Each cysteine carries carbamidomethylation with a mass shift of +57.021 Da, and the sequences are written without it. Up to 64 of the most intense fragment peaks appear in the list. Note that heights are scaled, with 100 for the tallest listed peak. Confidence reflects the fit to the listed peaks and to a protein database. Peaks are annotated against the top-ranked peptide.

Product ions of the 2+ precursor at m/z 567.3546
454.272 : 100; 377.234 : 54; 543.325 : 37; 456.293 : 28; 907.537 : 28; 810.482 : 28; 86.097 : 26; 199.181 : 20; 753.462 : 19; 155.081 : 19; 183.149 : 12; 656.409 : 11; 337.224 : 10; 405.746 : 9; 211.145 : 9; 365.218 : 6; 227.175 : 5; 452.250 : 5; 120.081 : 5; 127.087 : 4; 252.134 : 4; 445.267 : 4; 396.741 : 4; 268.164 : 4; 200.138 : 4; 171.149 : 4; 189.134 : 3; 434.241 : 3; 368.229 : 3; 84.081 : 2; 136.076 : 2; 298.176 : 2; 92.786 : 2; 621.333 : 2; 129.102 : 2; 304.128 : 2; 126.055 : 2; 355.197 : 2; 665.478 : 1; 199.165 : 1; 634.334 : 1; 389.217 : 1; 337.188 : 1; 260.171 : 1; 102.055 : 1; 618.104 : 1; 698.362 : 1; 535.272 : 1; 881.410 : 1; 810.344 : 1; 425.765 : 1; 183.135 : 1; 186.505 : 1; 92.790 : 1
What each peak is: {"86.097": "L/I immonium", "127.087": "internal PG-CO", "155.081": "internal PG", "183.149": "internal IP-CO", "189.134": "y1", "199.181": "a2", "211.145": "internal IP", "227.175": "b2", "252.134": "internal PGP", "260.171": "y2", "268.164": "internal IPG", "298.176": "internal PLS", "355.197": "internal GPLS", "365.218": "internal IPGP", "368.229": "y7-H2O++", "377.234": "y7++", "396.741": "y8-H2O++", "405.746": "y8++", "445.267": "y9-H2O++", "452.250": "internal PGPLS", "454.272": "y9++", "456.293": "y4", "543.325": "y5", "656.409": "y6", "753.462": "y7", "810.482": "y8", "907.537": "y9"}
Peptide matches:
#1 LIPGPLSPVAR(me) (near certain)
Modified residues: methylation on R11
Error: -1.9 ppm
Species: Homo sapiens

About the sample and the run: Taxonomy: Homo sapiens. Protein cleavage by trypsin. The experiment used HCD for fragmentation.